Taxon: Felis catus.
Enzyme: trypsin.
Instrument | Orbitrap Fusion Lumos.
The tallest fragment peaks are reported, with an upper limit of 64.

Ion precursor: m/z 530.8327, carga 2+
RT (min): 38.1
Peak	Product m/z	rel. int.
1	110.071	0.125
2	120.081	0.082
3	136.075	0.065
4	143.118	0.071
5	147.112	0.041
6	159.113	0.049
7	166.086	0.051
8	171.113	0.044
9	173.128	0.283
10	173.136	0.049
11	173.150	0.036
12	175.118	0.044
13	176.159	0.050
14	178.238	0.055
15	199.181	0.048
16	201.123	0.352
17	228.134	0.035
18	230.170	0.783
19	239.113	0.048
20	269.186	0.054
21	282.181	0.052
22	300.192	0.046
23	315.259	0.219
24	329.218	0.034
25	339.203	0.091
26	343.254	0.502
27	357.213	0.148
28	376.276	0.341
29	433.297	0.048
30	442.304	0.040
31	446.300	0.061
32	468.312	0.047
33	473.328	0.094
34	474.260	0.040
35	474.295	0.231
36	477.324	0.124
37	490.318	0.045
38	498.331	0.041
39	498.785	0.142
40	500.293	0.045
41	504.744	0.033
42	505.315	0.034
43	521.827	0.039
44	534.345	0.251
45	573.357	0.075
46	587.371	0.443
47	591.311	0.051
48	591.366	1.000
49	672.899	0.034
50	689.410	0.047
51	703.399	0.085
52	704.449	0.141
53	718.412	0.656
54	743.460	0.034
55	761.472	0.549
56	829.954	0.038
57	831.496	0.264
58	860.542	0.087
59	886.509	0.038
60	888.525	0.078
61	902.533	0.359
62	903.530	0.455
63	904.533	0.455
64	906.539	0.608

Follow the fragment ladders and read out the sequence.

Taking the precursor at m/z 530.8327 with its charge of 2+, we get a neutral mass of 1059.651 Da.

Start at 19.018 (water plus a proton) and follow the y series from the C-terminus:
y1 376.276: +357.258 = K(+229.16)
y2 477.324: +101.048 = T
y3 534.345: +57.021 = G
y4 591.366: +57.021 = G
y5 704.449: +113.083 = L/I
y6 761.472: +57.023 = G
y7 860.542: +99.070 = V
How far from the last y ion to MH+? 200.12 = a gap that may be L/I + S, or T + V (this step gives no order)

Starting from a proton (1.007), the b series reads from the N-terminus:
b2 201.123: +200.116 = a gap that may be L/I + S, or T + V (this step gives no order)
b3 300.192: +99.069 = V
b4 357.213: +57.021 = G

These singly charged ions give only part of the sequence: [200.116]VGLGGTK(+229.16). Each L may be isoleucine.

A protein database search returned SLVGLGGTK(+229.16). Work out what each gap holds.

- SL: calculated 200.116, observed 200.116
Calculated mass 1059.649 Da; observed 1059.651 Da.

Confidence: 99%
Assigned peaks:
a(2) 173.128
b(2) 201.123
int. GLG 228.134
whole tag 230.170
b(3)-H2O 282.181
b(3) 300.192
a(4) 329.218
b(4)-H2O 339.203
b(4) 357.213
y(1) 376.276
y(2) 477.324
parent-H2O²⁺ 521.827
y(3) 534.345
y(4)-H2O 573.357
y(4) 591.366
y(5) 704.449
y(6)-H2O 743.460
y(6) 761.472
y(7) 860.542